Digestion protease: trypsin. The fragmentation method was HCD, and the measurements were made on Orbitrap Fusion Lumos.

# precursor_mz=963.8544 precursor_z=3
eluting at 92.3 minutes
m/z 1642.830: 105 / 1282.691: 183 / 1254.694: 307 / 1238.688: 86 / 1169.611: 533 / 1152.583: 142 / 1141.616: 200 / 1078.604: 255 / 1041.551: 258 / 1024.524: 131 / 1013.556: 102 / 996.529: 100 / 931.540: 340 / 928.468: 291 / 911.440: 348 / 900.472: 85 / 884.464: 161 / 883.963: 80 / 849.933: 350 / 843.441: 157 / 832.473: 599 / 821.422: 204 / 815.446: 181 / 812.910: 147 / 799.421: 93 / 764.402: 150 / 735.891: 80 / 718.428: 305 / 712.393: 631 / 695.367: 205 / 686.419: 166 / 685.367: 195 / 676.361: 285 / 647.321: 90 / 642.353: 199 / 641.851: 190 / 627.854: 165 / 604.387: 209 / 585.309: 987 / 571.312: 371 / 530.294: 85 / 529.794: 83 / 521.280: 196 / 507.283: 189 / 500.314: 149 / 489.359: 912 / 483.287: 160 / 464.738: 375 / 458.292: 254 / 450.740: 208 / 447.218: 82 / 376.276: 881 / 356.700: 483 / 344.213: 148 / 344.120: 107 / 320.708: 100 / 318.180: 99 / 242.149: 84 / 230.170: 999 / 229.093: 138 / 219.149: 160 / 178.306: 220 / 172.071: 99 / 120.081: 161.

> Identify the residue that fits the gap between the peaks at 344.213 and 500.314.
Observed 156.101, residue mass 156.101, matched to arginine (R).

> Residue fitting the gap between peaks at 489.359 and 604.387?
The spacing comes out at 115.028. That corresponds to aspartate (D), residue mass 115.027.

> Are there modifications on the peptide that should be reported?
Yes: a TMT 6/10/11-plex tag on the N-terminus and a TMT 6/10/11-plex tag on K22.

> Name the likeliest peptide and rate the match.
[TMT6plex]-NRPDSELQLSTGNGLFVNNDLK[TMT6plex]
Confidence: 99%

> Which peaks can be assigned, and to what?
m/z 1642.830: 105 n/a / 1282.691: 183 b_9 / 1254.694: 307 a_9 / 1238.688: 86 n/a / 1169.611: 533 b_8 / 1152.583: 142 b_8-NH3 / 1141.616: 200 a_8 / 1078.604: 255 y_7 / 1041.551: 258 b_7 / 1024.524: 131 b_7-NH3 / 1013.556: 102 a_7 / 996.529: 100 n/a / 931.540: 340 y_6 / 928.468: 291 b_6 / 911.440: 348 b_6-NH3 / 900.472: 85 a_6 / 884.464: 161 n/a / 883.963: 80 n/a / 849.933: 350 b_14²⁺ / 843.441: 157 n/a / 832.473: 599 y_5 / 821.422: 204 b_13²⁺ / 815.446: 181 y_5-NH3 / 812.910: 147 b_13-NH3²⁺ / 799.421: 93 b_5 / 764.402: 150 b_12²⁺ / 735.891: 80 b_11²⁺ / 718.428: 305 y_4 / 712.393: 631 b_4 / 695.367: 205 b_4-NH3 / 686.419: 166 n/a / 685.367: 195 b_10²⁺ / 676.361: 285 b_10-H2O²⁺ / 647.321: 90 n/a / 642.353: 199 b_9²⁺ 13C / 641.851: 190 b_9²⁺ / 627.854: 165 n/a / 604.387: 209 y_3 / 585.309: 987 b_8²⁺ / 571.312: 371 n/a / 530.294: 85 n/a / 529.794: 83 n/a / 521.280: 196 b_7²⁺ / 507.283: 189 n/a / 500.314: 149 b_2 / 489.359: 912 y_2 / 483.287: 160 b_2-NH3 / 464.738: 375 b_6²⁺ / 458.292: 254 n/a / 450.740: 208 n/a / 447.218: 82 n/a / 376.276: 881 y_1 / 356.700: 483 b_4²⁺ / 344.213: 148 b_1 / 344.120: 107 int. NND / 320.708: 100 n/a / 318.180: 99 int. GLF / 242.149: 84 b_2-NH3²⁺ / 230.170: 999 intact tag / 229.093: 138 int. NN / 219.149: 160 n/a / 178.306: 220 n/a / 172.071: 99 int. GN / 120.081: 161 immonium F.

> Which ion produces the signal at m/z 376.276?
m/z 376.276 is y_1: the last residue (K), charge 1+.

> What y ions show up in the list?
y1, y2, y3, y4, y5, y6 and y7.

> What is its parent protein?
Alpha-1-antitrypsin 1-1 (Serpina1a, P07758), residues 122 to 143; the same sequence is also encoded elsewhere (other genes: 4).